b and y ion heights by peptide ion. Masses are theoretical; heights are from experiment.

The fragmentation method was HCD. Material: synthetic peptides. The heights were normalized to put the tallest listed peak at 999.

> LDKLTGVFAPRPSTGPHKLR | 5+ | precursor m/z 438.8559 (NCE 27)
488.61[999] [y13+++]
415.91[503] [y11+++]
439.59[383] [y12+++]
623.36[211] [y11++]
732.42[144] [y13++]
540.64[118] [y15+++]
574.33[116] [y16+++]
628.37[104] [b6+]
658.88[86] [y12++]
810.46[64] [y15++]
521.64[63] [y14+++]
357.21[53] [b3+]
416.30[46] [y3+]
612.02[45] [y17+++]
325.71[44] [y5++]
727.43[35] [b7+]
553.36[30] [y4+]
175.12[26] [y1+]
354.22[25] [y6++]
288.20[25] [y2+]
496.79[25] [y9++]
860.98[23] [y16++]
229.12[22] [b2+]
470.30[17] [b4+]
277.18[14] [y4++]
781.95[13] [y14++]
571.34[11] [b5+]
314.69[10] [b6++]
286.18[8] [b5++]
404.74[7] [y7++]
448.26[6] [y8++]
364.22[6] [b7++]
992.56[5] [y9+]
874.50[5] [b8+]
707.43[5] [y6+]
437.76[4] [b8++]
574.84[4] [y10++]
383.56[4] [y10+++]
473.27[3] [b9++]
331.53[2] [y9+++]

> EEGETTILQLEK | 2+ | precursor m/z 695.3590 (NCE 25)
945.56[999] [y8+]
630.38[856] [y5+]
844.51[763] [y7+]
1131.63[681] [y10+]
743.47[511] [y6+]
517.30[438] [y4+]
259.09[363] [b2+]
389.24[325] [y3+]
276.16[182] [y2+]
147.11[170] [y1+]
445.16[103] [b4+]
1074.60[78] [y9+]
473.28[68] [y8++]
760.34[58] [b7+]
316.11[55] [b3+]
546.20[52] [b5+]
647.25[43] [b6+]
873.42[38] [b8+]
566.32[32] [y10++]
1114.56[30] [b10+]
630.84[29] [y11++]
1001.48[26] [b9+]

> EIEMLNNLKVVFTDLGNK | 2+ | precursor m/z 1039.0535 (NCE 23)
431.26[999] [y4+]
893.47[556] [y8+]
794.40[450] [y7+]
992.54[403] [y9+]
957.47[209] [b8+]
1184.63[207] [b10+]
853.47[198] [y15++]
318.18[198] [y3+]
974.53[196] [y17++]
1461.81[173] [y13+]
1120.64[159] [y10+]
1283.70[153] [b11+]
372.18[152] [b3+]
1347.76[150] [y12+]
1646.85[139] [b14+]
546.29[132] [y5+]
261.16[126] [y2+]

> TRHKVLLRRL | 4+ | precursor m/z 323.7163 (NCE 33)
385.27[999] [y6++]
258.16[587] [b2+]
279.20[465] [y4++]
335.74[410] [y5++]
449.32[327] [y7++]
262.16[165] [b4++]
395.21[139] [b3+]
288.20[100] [y2+]
523.31[82] [b4+]
517.85[73] [y8++]
397.60[69] [y9+++]
345.57[67] [y8+++]
557.39[65] [y4+]
444.30[63] [y3+]
311.69[59] [b5++]
670.47[47] [y5+]
198.11[41] [b3++]
222.66[36] [y3++]

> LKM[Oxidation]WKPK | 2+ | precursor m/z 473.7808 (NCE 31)
705.38[999] [y5+]
244.17[616] [y2+]
417.24[603] [y6++]
147.11[429] [y1+]
242.19[422] [b2+]
558.34[192] [y4+]
372.26[187] [y3+]
703.40[135] [b5+]
389.22[109] [b3+]
575.30[59] [b4+]
353.19[41] [y5++]
400.73[29] [b6++]

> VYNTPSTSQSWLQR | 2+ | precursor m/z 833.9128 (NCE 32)
1189.60[999] [y10+]
263.14[219] [b2+]
595.30[179] [y10++]
377.18[129] [b3+]
1092.54[127] [y9+]
904.46[123] [y7+]
1290.64[105] [y11+]
1404.69[102] [y12+]
1005.51[97] [y8+]
689.37[95] [y5+]
478.23[72] [b4+]
303.18[58] [y2+]
175.12[57] [y1+]
817.43[55] [y6+]
416.26[53] [y3+]
645.83[45] [y11++]
602.34[41] [y4+]
850.39[4] [b8+]
662.31[4] [b6+]
763.36[3] [b7+]
575.28[3] [b5+]
1567.75[3] [y13+]

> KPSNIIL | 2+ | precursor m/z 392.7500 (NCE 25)
540.31[999] [b5+]
653.40[310] [b6+]
132.10[254] [y1+]
427.23[104] [b4+]
245.19[47] [y2+]
226.15[22] [b2+]
270.66[8] [b5++]
327.20[5] [b6++]

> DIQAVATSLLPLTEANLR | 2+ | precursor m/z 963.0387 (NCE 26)
913.51[999] [y8+]
1026.59[421] [y9+]
428.21[413] [b4+]
1398.80[325] [y13+]
527.28[228] [b5+]
1327.76[217] [y12+]
1226.71[177] [y11+]
1139.68[174] [y10+]
357.18[172] [b3+]
598.32[155] [b6+]
699.37[116] [b7+]
1012.57[61] [b10+]
1497.86[58] [y14+]
899.48[42] [b9+]
473.28[39] [y4+]
703.37[35] [y6+]
229.12[34] [b2+]
602.33[32] [y5+]
1568.90[28] [y15+]
786.40[26] [b8+]
402.25[18] [y3+]
175.12[16] [y1+]
288.20[11] [y2+]
816.46[10] [y7+]
749.44[2] [y14++]
848.98[2] [y16++]

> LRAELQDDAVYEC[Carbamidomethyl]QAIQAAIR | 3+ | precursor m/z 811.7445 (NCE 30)
1111.57[999] [b10+]
742.46[741] [y7+]
671.42[733] [y6+]
1012.51[722] [b9+]
558.34[641] [y5+]
1030.55[523] [y9+]
1159.59[462] [y10+]
941.47[445] [b8+]
175.12[436] [y1+]
870.52[429] [y8+]
430.28[421] [y4+]
1160.57[419] [y20++]
1322.65[417] [y11+]
471.24[342] [b8++]
359.24[242] [y3+]
288.20[217] [y2+]
1274.64[211] [b11+]
1403.68[183] [b12+]
506.76[174] [b9++]
583.36[124] [b5+]
711.41[123] [b6+]

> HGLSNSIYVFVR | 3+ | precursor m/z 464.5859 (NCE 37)
683.39[999] [y5+]
175.12[626] [y1+]
421.26[465] [y3+]
596.28[406] [b6+]
520.32[366] [y4+]
509.25[264] [b5+]
195.09[230] [b2+]
274.19[165] [y2+]
308.17[110] [b3+]
395.20[91] [b4+]
709.36[76] [b7+]